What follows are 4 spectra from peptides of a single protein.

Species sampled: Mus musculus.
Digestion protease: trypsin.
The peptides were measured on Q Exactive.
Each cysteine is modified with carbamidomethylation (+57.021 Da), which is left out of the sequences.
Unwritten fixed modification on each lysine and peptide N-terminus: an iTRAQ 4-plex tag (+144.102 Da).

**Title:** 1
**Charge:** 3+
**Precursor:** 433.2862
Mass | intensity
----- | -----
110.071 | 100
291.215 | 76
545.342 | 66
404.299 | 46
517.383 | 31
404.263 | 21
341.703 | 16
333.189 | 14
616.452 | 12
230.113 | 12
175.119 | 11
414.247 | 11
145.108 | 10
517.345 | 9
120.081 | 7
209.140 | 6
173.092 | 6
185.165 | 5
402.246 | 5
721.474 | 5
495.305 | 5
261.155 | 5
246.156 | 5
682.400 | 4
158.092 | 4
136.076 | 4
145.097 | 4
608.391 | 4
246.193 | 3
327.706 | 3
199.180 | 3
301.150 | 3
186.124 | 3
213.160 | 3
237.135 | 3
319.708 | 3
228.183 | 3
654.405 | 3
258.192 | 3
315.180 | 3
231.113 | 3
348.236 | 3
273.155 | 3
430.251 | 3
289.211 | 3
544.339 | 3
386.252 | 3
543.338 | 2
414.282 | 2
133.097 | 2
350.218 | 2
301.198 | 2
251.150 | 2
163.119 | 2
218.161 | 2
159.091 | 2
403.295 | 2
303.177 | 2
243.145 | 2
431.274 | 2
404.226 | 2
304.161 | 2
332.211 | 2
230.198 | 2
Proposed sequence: TSVLHVLIK
Probability correct: 0.99
Fragment matches: y1 at 291.215; y2 at 404.299; y3 at 517.383; y4 at 616.452; b1 at 246.156; b2 at 333.189; b4 at 545.342; b5 at 682.400; b5^2 at 341.703; b2-H2O at 315.180; b3-H2O at 414.247; a1 at 218.161; a3 at 404.263; a4 at 517.345; a5 at 654.405; internal VL-CO at 185.165; internal HV-CO at 209.140; internal VL at 213.160; internal HV at 237.135; internal LH at 251.150; internal VLH at 350.218; imm. H at 110.071; intact tag at 145.108

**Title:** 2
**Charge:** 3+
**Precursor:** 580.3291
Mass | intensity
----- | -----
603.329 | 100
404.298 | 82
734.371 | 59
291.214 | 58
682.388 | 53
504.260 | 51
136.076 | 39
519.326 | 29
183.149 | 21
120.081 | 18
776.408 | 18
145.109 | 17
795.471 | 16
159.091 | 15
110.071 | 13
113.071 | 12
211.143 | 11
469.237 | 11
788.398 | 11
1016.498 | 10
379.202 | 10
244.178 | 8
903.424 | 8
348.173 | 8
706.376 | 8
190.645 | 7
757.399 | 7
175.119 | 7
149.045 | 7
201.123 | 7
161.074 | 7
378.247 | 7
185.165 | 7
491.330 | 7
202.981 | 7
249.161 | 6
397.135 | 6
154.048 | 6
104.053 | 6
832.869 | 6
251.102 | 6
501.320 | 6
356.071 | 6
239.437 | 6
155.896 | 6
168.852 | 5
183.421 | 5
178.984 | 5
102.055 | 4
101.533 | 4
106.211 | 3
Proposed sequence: VMEVMPLIYDLK
Probability correct: 0.99
Fragment matches: y1 at 291.214; y2 at 404.298; y3 at 519.326; y4 at 682.388; y5 at 795.471; b1 at 244.178; b3 at 504.260; b4 at 603.329; b5 at 734.371; a5 at 706.376; internal PL-CO at 183.149; internal PL at 211.143; imm. E at 102.055; imm. M at 104.053; imm. Y at 136.076; intact tag at 145.109

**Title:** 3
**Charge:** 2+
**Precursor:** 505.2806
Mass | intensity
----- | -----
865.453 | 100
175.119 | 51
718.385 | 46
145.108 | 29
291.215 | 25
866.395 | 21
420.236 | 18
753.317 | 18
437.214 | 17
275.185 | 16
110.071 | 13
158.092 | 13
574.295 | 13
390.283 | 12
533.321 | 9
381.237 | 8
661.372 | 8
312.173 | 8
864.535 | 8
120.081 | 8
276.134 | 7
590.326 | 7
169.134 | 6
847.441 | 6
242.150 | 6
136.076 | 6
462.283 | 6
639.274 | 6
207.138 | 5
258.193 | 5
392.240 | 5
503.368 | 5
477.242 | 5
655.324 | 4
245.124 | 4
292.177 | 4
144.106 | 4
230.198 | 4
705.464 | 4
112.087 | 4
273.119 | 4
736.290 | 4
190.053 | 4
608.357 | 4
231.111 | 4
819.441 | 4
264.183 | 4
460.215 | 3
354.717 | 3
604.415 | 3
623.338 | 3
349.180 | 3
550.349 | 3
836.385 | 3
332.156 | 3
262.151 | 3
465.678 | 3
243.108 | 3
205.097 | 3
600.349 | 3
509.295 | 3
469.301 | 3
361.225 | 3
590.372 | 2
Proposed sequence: FGALQSSR
Probability correct: 0.99
Fragment matches: y1 at 175.119; y2 at 262.151; y3 at 349.180; y4 at 477.242; y5 at 590.326; y7 at 718.385; b1 at 292.177; b3 at 420.236; b4 at 533.321; y1-NH3 at 158.092; y2-NH3 at 245.124; y3-NH3 at 332.156; y4-NH3 at 460.215; a1 at 264.183; a3 at 392.240; internal GAL at 242.150; imm. R-NH3 at 112.087; imm. F at 120.081; intact tag at 145.108

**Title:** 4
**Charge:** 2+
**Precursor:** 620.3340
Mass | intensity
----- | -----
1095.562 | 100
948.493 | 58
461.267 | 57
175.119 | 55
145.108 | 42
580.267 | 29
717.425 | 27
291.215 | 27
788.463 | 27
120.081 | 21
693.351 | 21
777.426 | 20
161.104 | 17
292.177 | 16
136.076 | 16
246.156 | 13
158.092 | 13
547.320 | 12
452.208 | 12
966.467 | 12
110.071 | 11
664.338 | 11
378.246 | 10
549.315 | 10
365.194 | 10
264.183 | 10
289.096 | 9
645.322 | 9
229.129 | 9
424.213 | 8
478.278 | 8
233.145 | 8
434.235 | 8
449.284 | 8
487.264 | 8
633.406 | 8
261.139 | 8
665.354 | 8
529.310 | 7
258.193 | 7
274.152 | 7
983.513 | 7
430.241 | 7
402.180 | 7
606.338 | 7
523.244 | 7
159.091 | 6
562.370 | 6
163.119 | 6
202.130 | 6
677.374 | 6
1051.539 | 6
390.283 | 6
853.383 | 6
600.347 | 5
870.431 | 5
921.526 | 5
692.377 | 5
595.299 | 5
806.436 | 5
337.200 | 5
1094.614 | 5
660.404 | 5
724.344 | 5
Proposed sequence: FCAGILSTAR
Probability correct: 0.99
Fragment matches: y1 at 175.119; y2 at 246.156; y4 at 434.235; y5 at 547.320; y6 at 660.404; y7 at 717.425; y8 at 788.463; y9 at 948.493; b1 at 292.177; b2 at 452.208; b3 at 523.244; b4 at 580.267; b5 at 693.351; b6 at 806.436; y1-NH3 at 158.092; y2-NH3 at 229.129; y5-H2O at 529.310; a1 at 264.183; a2 at 424.213; a5 at 665.354; internal CAG at 289.096; internal CAGI at 402.180; imm. F at 120.081; intact tag at 145.108

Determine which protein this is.
Pyruvate dehydrogenase phosphatase regulatory subunit, mitochondrial (Pdpr, Q7TSQ8).

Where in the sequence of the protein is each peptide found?
FCAGILSTAR (83-92), TSVLHVLIK (209-217), FGALQSSR (419-426), VMEVMPLIYDLK (433-444).

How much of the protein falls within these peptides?
They cover 4% of the protein, 39 of its 878 residues.